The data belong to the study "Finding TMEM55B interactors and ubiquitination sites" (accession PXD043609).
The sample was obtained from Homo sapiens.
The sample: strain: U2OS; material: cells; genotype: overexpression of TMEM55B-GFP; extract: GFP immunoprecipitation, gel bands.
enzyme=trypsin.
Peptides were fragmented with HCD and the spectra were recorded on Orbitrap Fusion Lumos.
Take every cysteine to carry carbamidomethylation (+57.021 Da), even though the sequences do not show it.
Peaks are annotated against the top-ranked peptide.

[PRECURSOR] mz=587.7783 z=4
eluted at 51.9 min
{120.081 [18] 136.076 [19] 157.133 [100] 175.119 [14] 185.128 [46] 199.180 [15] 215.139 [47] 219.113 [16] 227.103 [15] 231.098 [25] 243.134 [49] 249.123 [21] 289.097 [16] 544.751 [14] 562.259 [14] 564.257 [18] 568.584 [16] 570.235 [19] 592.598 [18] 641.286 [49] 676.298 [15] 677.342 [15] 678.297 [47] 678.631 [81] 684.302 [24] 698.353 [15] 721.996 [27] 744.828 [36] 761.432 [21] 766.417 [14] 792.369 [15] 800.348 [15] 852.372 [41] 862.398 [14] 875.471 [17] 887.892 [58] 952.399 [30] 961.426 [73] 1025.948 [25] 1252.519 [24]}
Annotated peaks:
120.08  immonium F
136.08  immonium Y
157.13  a2
175.12  y1
185.13  b2
215.14  int(IE-28)
219.11  int(FA)
243.13  int(IE)
564.26  y4
568.58  y13^3+
641.29  y15^3+
676.30  y10^2+
677.34  y5
684.30  y16^3+
722.00  y17^3+
744.83  y11^2+
792.37  y6
800.35  y12-17^2+
852.37  y13^2+
887.89  y14^2+
952.40  y7
961.43  y15^2+
1025.95  y16^2+
1252.52  y9
Proposed sequence: ALIEFASQHVYHCDLCTQR [secure]
PTMs: only the fixed ones
Chemical formula: C101H154N30O31S2
Calculated monoisotopic mass: 2347.0838 Da
Error: +0.1 ppm
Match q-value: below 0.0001
Organism: Homo sapiens
Observed mass: 2347.084 Da